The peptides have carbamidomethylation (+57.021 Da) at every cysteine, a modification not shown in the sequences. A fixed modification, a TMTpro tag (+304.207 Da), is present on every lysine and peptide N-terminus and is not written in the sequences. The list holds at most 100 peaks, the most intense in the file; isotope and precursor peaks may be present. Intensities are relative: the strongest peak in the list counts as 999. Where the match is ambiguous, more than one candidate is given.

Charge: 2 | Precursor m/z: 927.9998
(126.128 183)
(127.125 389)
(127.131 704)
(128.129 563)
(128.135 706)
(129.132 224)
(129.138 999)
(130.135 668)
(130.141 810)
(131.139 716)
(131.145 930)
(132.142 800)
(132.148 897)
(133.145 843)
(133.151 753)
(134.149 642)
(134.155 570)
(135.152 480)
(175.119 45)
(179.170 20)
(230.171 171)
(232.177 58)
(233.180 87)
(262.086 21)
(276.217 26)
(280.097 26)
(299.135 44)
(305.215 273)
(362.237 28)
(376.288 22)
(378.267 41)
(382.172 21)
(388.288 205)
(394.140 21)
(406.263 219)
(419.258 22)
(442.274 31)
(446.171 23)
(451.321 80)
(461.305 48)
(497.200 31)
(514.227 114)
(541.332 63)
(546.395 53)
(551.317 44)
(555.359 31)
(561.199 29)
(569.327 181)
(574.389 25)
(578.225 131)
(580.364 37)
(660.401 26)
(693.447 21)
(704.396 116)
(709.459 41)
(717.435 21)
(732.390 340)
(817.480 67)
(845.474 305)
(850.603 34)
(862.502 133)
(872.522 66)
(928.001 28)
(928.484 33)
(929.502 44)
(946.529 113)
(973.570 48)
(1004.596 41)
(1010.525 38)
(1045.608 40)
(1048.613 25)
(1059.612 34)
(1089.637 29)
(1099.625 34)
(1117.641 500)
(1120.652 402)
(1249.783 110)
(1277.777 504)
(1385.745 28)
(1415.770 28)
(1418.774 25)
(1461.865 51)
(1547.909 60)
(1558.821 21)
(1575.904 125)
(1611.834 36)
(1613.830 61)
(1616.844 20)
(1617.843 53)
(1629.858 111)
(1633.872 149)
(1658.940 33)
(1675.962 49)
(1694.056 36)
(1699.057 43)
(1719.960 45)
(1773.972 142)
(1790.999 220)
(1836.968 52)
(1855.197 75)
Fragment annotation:
y2 +M(ox)N	280.097
y3 +N	394.140
y5 +PS	578.225
y6 +K	1010.525
b1 +T	406.263
b2 +Y	569.327
b3 +Y	732.390
b4 +L	845.474
b5 +K	1277.777
b7 +PS	1461.865
b8 +N	1575.904
y2-H2O	262.086
y5-CH4SO	514.227
y5-NH3	561.199
y6-CH4SO	946.529
y7-CH4SO	1059.612
y9-CH4SO	1385.745
b2-H2O	551.317
b9-CH4SO	1658.940
a1	378.267
a2	541.332
a3	704.396
a4	817.480
a5	1249.783
a8	1547.909
p++	928.001
internal PSN	299.135
internal PSNM(ox)	446.171
internal YLK	709.459
internal YYLK	872.522
tag ion	305.215
reporter	126.128
reporter	127.125
reporter	127.131
reporter	128.129
reporter	128.135
reporter	129.132
reporter	129.138
reporter	130.135
reporter	130.141
reporter	131.139
reporter	131.145
reporter	132.142
reporter	132.148
reporter	133.145
reporter	133.151
reporter	134.149
reporter	134.155
reporter	135.152
Suggested sequence: TYYLKPSNM(ox)N
Assignment confidence: 99%
Mods: oxidation on M9 | Elemental formula: C71[13C]14H133N15[15N]4O24S | Calculated mass: 1853.9843 Da | Intensity explained: 81% | Bonds covered: 7 of 9 | Source protein: Protein NipSnap homolog 3B (NIPSNAP3B, Q9BS92) | Residues: 41-50 | Species: Homo sapiens

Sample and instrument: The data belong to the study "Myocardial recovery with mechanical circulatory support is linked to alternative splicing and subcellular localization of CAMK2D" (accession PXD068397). The sample was sourced from Homo sapiens. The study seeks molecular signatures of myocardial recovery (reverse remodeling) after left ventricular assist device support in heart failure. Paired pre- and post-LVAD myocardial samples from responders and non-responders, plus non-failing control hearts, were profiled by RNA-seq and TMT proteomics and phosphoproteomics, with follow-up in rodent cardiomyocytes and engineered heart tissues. Protease: trypsin. Instrument = Q Exactive HF-X. Charge deconvolution was applied to those fragments whose charge was readable.